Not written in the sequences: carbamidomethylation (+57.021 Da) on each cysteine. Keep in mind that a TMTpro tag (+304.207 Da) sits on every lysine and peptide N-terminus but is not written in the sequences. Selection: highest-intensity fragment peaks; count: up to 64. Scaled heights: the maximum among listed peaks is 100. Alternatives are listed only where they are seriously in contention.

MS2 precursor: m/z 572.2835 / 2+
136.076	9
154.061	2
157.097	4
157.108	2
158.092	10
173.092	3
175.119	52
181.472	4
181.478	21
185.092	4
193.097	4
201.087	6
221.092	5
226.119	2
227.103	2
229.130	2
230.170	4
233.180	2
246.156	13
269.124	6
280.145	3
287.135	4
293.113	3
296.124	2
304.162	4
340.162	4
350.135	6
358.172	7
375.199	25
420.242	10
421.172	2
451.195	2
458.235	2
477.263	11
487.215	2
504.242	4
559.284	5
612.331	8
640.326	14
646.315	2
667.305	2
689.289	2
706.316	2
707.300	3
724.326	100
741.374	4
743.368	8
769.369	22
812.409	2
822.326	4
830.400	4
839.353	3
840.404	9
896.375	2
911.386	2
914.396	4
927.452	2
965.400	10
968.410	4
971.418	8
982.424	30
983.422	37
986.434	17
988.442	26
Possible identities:
  DGYEAER, confident
Modifications: only the fixed ones; Calculated monoisotopic mass: 1142.5529 Da; Bonds covered: 6 of 6; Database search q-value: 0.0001; Protein's organism: Mus musculus
Matched peaks:
ion	m/z
y1	175.119
y2	304.162
y3	375.199
y4	504.242
y5	667.305
y6	724.326
b1	420.242
b2	477.263
b3	640.326
b4	769.369
b5	840.404
y1-H2O	157.108
y1-NH3	158.092
y2-NH3	287.135
y3-NH3	358.172
y4-NH3	487.215
y6-H2O	706.316
y6-NH3	707.300
a3	612.331
a4	741.374
a5	812.409
internal EA-CO	173.092
internal GY-CO	193.097
internal EA	201.087
internal GY	221.092
internal YE	293.113
internal GYE	350.135
internal GYEA	421.172
immonium Y	136.076

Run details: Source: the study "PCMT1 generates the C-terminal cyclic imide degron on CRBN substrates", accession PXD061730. The study's record names Homo sapiens and Mus musculus. Sample details: run type: fraction series; material: hippocampus; tmt channels: wild type and Crbn knockout mice (4 each); fraction: 14. The protease used was trypsin. Instrument used: Orbitrap Eclipse. Fragmentation used: HCD.